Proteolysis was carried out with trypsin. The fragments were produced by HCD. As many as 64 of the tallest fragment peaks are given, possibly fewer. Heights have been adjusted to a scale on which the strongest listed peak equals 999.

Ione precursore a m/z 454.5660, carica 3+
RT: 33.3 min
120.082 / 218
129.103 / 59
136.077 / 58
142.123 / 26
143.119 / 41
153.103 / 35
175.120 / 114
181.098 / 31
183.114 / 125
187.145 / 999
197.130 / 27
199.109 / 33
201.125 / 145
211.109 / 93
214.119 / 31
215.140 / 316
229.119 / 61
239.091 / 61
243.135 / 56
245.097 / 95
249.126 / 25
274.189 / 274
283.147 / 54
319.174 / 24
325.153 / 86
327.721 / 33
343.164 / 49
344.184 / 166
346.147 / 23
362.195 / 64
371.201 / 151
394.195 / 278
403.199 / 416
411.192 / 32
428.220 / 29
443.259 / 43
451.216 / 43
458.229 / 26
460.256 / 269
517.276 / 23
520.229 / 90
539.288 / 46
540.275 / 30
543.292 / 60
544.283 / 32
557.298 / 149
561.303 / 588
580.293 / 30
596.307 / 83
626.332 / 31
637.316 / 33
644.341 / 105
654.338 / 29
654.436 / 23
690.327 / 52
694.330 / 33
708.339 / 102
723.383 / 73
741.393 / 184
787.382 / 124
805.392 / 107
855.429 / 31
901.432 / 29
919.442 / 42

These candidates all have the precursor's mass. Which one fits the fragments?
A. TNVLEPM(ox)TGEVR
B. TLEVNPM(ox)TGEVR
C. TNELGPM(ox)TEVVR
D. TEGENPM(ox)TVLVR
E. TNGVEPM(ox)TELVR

B fits best.

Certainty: confident
Peaks accounted for: y1 = 175.120, a2 = 187.145, b2-H2O = 197.130, int EV-CO = 201.125, int EV-H2O = 211.109, int VN = 214.119, b2 = 215.140, int EV = 229.119, int LE = 243.135, int PM(ox) = 245.097, y2 = 274.189, int EVN-H2O = 325.153, int EVN = 343.164, b3 = 344.184, int PM(ox)T = 346.147, y7-CH4SO²⁺ = 371.201, y7-H2O²⁺ = 394.195, y7²⁺ = 403.199, y8-H2O²⁺ = 451.216, y4 = 460.256, b5-H2O = 539.288, b5-NH3 = 540.275, y5-H2O = 543.292, b5 = 557.298, y5 = 561.303, y6-CH4SO = 644.341, y6-H2O = 690.327, y6 = 708.339, y7-CH4SO = 741.393, y7-H2O = 787.382, y7 = 805.392, y8-H2O = 901.432, y8 = 919.442